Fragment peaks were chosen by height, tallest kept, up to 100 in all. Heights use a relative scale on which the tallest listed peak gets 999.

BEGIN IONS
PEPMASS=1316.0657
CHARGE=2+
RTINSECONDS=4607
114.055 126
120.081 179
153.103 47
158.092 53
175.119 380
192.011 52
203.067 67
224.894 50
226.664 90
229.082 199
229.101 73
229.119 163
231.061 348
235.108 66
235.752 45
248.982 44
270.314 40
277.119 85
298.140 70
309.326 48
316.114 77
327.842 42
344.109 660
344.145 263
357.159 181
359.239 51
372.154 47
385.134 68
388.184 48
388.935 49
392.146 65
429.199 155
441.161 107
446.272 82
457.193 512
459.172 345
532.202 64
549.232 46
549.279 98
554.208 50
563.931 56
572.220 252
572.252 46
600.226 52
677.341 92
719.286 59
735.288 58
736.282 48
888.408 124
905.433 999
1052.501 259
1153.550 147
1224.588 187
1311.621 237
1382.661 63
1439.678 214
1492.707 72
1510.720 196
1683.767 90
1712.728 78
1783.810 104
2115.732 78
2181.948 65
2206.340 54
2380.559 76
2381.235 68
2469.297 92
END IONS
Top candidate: (+42.01)-ADDLDFETGDAGASATFPMQCSALR [99%]
PTMs: acetylation on the N-terminus
Precursor error: -3.7 ppm
Residues the ladder does not order: T8-D10, P18-M19, A23-L24
Peak identities: [(114.055, "b1+"), (120.081, "immonium F"), (158.092, "y1-NH3+"), (175.119, "y1+"), (203.067, "internal-DD-CO"), (229.082, "b2+"), (229.101, "internal-PM"), (229.119, "internal-DL"), (231.061, "internal-DD"), (277.119, "internal-FE"), (316.114, "a3+"), (344.109, "b3+"), (344.145, "internal-DDL"), (357.159, "internal-PMQ"), (359.239, "y3+"), (392.146, "internal-DFE"), (429.199, "a4+"), (446.272, "y4+"), (457.193, "b4+"), (459.172, "internal-DDLD"), (549.279, "y5+"), (554.208, "b5-H2O+"), (572.220, "b5+"), (677.341, "y6+"), (719.286, "b6+"), (888.408, "y8-NH3+"), (905.433, "y8+"), (1052.501, "y9+"), (1153.550, "y10+"), (1224.588, "y11+"), (1311.621, "y12+"), (1382.661, "y13+"), (1439.678, "y14+"), (1492.707, "y15-H2O+"), (1510.720, "y15+"), (1783.810, "y18+")]

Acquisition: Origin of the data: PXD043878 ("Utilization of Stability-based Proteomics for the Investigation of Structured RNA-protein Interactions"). The origin of the sample is Homo sapiens. Experimental condition: strain: LNCaP; material: nuclear lysate. For digestion, trypsin was used. Recorded with HCD fragmentation (instrument: Orbitrap Exploris 480).